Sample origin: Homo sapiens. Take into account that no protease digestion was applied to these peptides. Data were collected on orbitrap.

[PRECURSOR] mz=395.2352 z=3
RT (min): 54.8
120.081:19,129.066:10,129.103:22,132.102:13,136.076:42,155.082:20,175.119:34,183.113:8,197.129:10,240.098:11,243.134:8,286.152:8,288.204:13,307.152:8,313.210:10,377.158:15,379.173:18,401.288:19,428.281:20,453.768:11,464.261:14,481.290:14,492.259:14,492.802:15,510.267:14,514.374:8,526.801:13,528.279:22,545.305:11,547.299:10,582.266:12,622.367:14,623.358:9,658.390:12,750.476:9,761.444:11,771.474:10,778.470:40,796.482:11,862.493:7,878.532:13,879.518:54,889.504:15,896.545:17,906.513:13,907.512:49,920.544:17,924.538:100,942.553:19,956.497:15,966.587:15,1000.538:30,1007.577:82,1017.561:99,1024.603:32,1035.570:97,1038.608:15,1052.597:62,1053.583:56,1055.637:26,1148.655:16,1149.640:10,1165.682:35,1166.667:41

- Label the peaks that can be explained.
  y1+ +I = 132.102, y4+ +REQ = 545.305, y5+ +I = 658.390, y6+ +L = 771.474, y8+ +QR = 1055.637, b7+ = 924.538, b8+ +Q = 1052.597, b8++ = 526.801, y2-NH3+ = 243.134, y4-NH3+ = 528.279, y8-NH3+ = 1038.608, b2-NH3+ = 240.098, b5-NH3+ = 622.367, b6-NH3+ = 778.470, b7-NH3+ = 907.512, b7-H2O++ = 453.768, b8-NH3+ = 1035.570, a7+ = 896.545, a8+ = 1024.603

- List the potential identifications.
  #1 QQRLIREQI [very high]